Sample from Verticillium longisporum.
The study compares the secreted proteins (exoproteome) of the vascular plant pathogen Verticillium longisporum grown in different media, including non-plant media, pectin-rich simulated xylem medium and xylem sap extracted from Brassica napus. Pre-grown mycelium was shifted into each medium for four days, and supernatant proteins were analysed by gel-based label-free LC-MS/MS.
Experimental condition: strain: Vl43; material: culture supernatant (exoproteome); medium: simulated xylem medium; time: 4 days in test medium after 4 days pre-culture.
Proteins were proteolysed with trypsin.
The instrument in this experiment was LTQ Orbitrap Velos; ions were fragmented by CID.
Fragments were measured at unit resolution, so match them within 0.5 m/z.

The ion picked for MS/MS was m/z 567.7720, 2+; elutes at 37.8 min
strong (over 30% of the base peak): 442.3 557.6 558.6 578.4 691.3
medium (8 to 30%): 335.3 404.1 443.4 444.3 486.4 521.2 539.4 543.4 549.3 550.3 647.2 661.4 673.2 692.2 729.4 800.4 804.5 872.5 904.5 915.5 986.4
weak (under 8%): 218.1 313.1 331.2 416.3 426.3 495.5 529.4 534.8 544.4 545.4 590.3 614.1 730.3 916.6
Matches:
  SGGEILGWC[Carbamidomethyl]R [confident]
Modified residues: carbamidomethylation on C9
Chemical formula: C48H75N15O15S
Theoretical neutral mass: 1133.5288 Da
Precursor error: +0.6 ppm
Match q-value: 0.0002
Measured neutral mass: 1133.529 Da
Residues the ladder does not order: S1-E4, C9-R10
What each peak is: 335.3 is y2, 521.2 is y3, 578.4 is y4, 691.3 is y5, 804.5 is y6, 331.2 is b4, 557.6 is b6, 800.4 is b8, 915.5 is y7-H2O, 313.1 is b4-H2O, 426.3 is b5-H2O, 539.4 is b6-H2O, 416.3 is a5, 529.4 is a6, 558.6 is b6 isotope, 692.2 is y5 isotope